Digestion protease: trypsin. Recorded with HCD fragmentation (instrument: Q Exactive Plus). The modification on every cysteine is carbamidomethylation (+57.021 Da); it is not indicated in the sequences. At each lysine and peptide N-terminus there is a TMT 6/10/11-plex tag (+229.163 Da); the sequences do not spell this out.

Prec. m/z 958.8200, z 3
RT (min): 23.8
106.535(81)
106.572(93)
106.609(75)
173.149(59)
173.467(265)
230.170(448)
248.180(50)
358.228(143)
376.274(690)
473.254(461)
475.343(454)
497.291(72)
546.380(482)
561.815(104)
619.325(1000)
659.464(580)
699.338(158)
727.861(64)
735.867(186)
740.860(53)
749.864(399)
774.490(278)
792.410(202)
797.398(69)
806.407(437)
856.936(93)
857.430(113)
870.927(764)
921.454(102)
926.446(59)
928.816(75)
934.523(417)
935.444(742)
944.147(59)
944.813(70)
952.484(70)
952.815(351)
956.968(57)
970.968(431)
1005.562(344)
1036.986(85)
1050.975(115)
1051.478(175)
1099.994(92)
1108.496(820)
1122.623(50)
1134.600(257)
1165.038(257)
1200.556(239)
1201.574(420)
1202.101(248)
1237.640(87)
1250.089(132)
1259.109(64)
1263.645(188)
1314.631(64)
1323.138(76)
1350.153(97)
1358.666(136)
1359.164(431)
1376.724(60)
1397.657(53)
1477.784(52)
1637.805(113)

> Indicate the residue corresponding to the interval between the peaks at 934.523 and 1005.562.
The residue mass of alanine (A) is 71.037, which matches the gap of 71.039.

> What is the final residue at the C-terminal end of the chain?
K (lysine).

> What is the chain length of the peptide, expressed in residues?
It has 18 residues.

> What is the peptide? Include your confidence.
QDYKEDCTLEEACDLAVK
Probability correct: 99%
Alternatives: -

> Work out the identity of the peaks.
230.170 (whole tag), 358.228 (b1), 376.274 (y1), 473.254 (b2), 475.343 (y2), 497.291 (b4²⁺), 546.380 (y3), 561.815 (b5²⁺), 619.325 (b6²⁺), 659.464 (y4), 699.338 (b7²⁺), 740.860 (b8-H2O²⁺), 749.864 (b8²⁺), 774.490 (y5), 797.398 (b9-H2O²⁺), 806.407 (b9²⁺), 870.927 (b10²⁺), 926.446 (b11-H2O²⁺), 934.523 (y6), 935.444 (b11²⁺), 952.815 (precursor-H2O³⁺), 970.968 (b12²⁺), 1005.562 (y7), 1050.975 (b13²⁺), 1051.478 (b13²⁺ M+1), 1108.496 (b14²⁺), 1122.623 (b5), 1134.600 (y8), 1165.038 (b15²⁺), 1200.556 (b16²⁺), 1237.640 (b6), 1250.089 (b17²⁺), 1259.109 (y17²⁺), 1263.645 (y9), 1376.724 (y10), 1477.784 (y11), 1637.805 (y12)